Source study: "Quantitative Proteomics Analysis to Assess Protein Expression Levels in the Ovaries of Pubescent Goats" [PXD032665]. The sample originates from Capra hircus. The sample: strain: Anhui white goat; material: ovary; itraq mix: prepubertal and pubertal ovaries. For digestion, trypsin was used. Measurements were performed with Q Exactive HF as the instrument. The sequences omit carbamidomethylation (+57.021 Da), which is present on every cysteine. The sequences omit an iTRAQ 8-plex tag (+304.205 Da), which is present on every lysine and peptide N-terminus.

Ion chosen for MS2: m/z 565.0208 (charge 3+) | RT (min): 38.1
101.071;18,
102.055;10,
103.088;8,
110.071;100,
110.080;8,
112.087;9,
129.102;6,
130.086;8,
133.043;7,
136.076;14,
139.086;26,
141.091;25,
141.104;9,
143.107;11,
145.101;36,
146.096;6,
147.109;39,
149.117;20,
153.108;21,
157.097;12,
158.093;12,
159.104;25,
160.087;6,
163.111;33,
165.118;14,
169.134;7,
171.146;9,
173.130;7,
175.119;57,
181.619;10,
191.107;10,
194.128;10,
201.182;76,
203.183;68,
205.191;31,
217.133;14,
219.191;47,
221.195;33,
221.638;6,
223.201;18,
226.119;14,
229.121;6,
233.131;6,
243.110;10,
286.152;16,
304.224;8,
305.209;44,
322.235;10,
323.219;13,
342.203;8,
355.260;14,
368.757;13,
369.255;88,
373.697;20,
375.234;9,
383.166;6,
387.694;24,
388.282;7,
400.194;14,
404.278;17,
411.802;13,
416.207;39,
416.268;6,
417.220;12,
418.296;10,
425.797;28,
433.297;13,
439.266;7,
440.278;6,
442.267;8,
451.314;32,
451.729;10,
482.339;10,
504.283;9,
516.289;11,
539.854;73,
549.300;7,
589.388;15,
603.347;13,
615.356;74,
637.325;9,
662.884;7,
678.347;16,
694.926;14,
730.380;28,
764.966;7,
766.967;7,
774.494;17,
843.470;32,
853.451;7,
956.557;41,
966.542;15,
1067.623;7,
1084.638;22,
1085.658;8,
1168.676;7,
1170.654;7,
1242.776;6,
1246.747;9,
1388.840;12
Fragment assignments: 101.071 imm Q, 112.087 imm R-NH3, 158.093 y_1-NH3, 175.119 y_1, 286.152 y_2-NH3, 305.209 tag ion, 342.203 internal-LLD, 369.255 b_1(2+), 400.194 y_3-NH3, 417.220 y_3, 425.797 b_2(2+), 482.339 b_3(2+), 516.289 y_4, 539.854 b_4(2+), 589.388 b_5(2+), 615.356 y_5, 730.380 y_6, 843.470 y_7, 956.557 y_8
Best match: KLLDVVNQR
Confidence in the match: near certain
Alternative assignments: none found
Chemical formula: C61[13C]14H133N21[15N]2O20; Monoisotopic mass: 1692.0508 Da; Precursor mass error: -6.0 ppm; Cleavages seen: 7 of 8; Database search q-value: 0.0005; Observed mass: 1692.041 Da